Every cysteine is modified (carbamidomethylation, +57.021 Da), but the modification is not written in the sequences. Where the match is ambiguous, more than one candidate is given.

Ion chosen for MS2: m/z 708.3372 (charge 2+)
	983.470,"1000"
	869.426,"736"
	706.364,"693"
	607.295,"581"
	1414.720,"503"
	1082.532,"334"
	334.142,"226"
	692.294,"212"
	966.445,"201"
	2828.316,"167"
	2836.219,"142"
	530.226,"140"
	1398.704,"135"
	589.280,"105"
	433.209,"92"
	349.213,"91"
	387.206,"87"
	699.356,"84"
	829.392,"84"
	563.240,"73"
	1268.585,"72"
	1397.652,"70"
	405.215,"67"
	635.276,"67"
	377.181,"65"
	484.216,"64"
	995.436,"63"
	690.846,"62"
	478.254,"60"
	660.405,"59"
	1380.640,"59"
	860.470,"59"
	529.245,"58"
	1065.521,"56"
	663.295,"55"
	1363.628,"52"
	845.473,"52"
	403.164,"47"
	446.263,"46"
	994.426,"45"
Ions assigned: 349.213 = y3 +TTK | 478.254 = y4 +E | 607.295 = y5 +E | 706.364 = y6 +V | 869.426 = y7 +Y | 983.470 = y8 +N | 1082.532 = y9 +V | 334.142 = b3 +EGF | 433.209 = b4 +V | 589.280 = y5-H2O | 966.445 = y8-NH3 | 1065.521 = y9-NH3 | 529.245 = b5-H2O | 530.226 = b5-NH3 | 405.215 = a4 | 377.181 = internal-VNY
Best match: EGFVNYVEETTK
Assignment confidence: 99%
PTMs: none
Calculated mass: 1414.6616 Da
Error: -1.3 ppm
Explained intensity: 66%
Backbone bonds with an ion: 7 of 11
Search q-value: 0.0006

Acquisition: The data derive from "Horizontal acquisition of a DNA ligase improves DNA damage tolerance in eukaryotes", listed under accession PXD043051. Taxon: Adineta vaga. Recorded for this sample: material: whole animal soluble protein extract. enzyme=trypsin. Spectra from timsTOF Pro.